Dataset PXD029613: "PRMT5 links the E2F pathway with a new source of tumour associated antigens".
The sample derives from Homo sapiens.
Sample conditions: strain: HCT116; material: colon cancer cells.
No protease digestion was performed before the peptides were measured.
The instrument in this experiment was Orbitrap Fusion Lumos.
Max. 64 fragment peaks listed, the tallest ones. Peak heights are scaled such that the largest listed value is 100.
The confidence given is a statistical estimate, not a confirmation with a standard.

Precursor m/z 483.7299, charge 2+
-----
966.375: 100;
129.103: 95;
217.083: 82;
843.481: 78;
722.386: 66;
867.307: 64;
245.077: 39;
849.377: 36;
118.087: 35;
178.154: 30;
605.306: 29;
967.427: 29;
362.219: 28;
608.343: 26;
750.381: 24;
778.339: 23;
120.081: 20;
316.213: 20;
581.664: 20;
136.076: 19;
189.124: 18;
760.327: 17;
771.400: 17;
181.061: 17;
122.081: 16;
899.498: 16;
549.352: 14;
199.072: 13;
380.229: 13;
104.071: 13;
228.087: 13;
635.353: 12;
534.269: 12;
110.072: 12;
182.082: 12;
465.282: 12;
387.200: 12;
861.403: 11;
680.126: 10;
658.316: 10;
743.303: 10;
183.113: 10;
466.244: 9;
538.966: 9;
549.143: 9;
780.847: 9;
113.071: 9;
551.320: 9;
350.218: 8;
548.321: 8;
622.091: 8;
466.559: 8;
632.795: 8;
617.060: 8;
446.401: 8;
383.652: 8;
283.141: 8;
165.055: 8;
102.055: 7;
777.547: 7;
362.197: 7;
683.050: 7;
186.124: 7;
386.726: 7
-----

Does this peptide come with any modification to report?
Nope.

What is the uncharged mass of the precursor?
That works out to 965.445 Da: (m/z − 1.00728) × 2.

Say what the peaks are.
102.055 Imm-E, 118.087 y1, 120.081 Imm-F, 189.124 y2, 217.083 a2, 245.077 b2, 387.200 internal NGKS, 551.320 y5, 608.343 y6, 722.386 y7, 760.327 b7-H2O, 778.339 b7, 849.377 b8

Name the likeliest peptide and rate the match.
DENGKSFAV (98%)

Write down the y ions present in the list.
y1, y2, y5, y6 and y7.

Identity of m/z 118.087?
What appears at m/z 118.087 is y1, namely the last residue (V), charge 1+.